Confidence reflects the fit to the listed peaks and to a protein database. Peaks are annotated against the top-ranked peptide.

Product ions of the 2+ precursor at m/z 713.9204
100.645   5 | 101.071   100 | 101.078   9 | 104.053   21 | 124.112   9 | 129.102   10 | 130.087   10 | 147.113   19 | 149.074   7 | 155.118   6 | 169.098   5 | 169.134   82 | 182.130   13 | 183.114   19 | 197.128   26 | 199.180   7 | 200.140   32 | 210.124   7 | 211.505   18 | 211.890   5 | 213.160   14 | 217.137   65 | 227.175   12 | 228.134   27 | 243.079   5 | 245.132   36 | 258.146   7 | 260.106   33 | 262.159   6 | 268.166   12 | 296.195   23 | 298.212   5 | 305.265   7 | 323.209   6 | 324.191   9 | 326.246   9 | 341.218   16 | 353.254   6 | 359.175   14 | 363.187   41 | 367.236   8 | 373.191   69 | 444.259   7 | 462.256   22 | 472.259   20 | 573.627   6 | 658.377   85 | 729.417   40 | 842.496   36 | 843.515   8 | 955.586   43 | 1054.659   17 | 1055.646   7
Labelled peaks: y_1 +K = 147.113; y_3 +SE = 363.187; y_4 +V = 462.256; y_6 +PV = 658.377; y_7 +A = 729.417; y_8 +L = 842.496; y_9 +L = 955.586; y_10 +V = 1054.659; b_2 +LM = 245.132; b_3 +Q = 373.191; b_4 +V = 472.259; y_1-H2O = 129.102; y_1-NH3 = 130.087; y_2-H2O = 258.146; a_2 = 217.137; int(AP) = 169.098; int(PV-CO) = 169.134; int(PV) = 197.128; int(LL-CO) = 199.180; int(QV-CO) = 200.140; int(VL) = 213.160; int(LL) = 227.175; int(QV) = 228.134; int(MQ) = 260.106; int(APV) = 268.166; int(PVV) = 296.195; int(LLA) = 298.212; int(VLL) = 326.246; int(QVL) = 341.218; int(MQV) = 359.175; int(APVV) = 367.236; imm. Q = 101.071; imm. M = 104.053
Top candidate: LMQVLLAPVVSEK, probability 99%
PTMs: none
Chemical formula: C65H115N15O18S
Calculated mass: 1425.8265 Da
Precursor mass error: -0.2 ppm
Share of listed intensity explained: 85%
Backbone bonds with an ion: 9 of 12
Protein match: Large ribosomal subunit protein uL23 (rplW, Q0K621)
Position in protein: 11-23
Protein's organism: Cupriavidus necator
Measured neutral mass: 1425.826 Da
Order not fixed by the main ion series: L1-M2, P8-V9, S11-E12

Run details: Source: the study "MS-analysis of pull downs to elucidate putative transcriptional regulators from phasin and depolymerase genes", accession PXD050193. The material is from Cupriavidus necator H16. Sample details: strain: Re2058/pCB113 (derived from H16); material: promoter pull-down eluate from crude protein extract; medium: mineral salts medium with canola oil and urea; treatment: promoter DNA pull-down. The proteins underwent trypsin digestion. Instrument | Q Exactive HF. Fragments with a clear isotope pattern were recalculated as singly charged ions.